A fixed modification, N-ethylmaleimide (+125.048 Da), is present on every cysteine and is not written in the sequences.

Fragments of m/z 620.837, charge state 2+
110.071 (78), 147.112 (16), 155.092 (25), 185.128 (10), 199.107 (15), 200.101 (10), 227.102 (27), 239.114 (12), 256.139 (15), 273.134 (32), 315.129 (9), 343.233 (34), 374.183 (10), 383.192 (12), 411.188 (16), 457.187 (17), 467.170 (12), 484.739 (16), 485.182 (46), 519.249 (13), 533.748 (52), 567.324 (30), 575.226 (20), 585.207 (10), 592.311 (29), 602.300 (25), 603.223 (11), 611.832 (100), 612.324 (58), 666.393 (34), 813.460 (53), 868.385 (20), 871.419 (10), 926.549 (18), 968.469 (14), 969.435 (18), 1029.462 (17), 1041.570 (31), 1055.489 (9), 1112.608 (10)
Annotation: 110.071 (Imm-H), 147.112 (y1), 200.101 (b2), 315.129 (b3), 343.233 (y3), 411.188 (b4-NH3), 567.324 (y5), 611.832 (precursor-H2O²⁺), 612.324 (precursor-NH3²⁺), 666.393 (y6), 813.460 (y7), 926.549 (y8), 1041.570 (y9), 1112.608 (y10)
Best hit: QADLFVSHPVK
Confidence: 0.99
Modifications: none | Formula: C57H89N15O16 | Monoisotopic mass: 1239.6612 Da | Matched intensity: 50% | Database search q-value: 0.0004 | Residues the ladder does not order: S7-H8, P9-V10

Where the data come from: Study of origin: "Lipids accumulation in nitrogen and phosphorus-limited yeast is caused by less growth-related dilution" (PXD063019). Species listed for the study: Yarrowia lipolytica and Rhodotorula toruloides. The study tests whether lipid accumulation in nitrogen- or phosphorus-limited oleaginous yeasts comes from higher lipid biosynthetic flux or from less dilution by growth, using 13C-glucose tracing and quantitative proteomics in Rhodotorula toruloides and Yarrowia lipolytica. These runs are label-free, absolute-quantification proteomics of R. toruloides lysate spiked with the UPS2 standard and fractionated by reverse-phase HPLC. Sample details: strain: IFO0880; material: cells; method: label-free data-dependent acquisition, Orbitrap Fusion Lumos. The proteins underwent trypsin digestion. Ion dissociation was performed by HCD.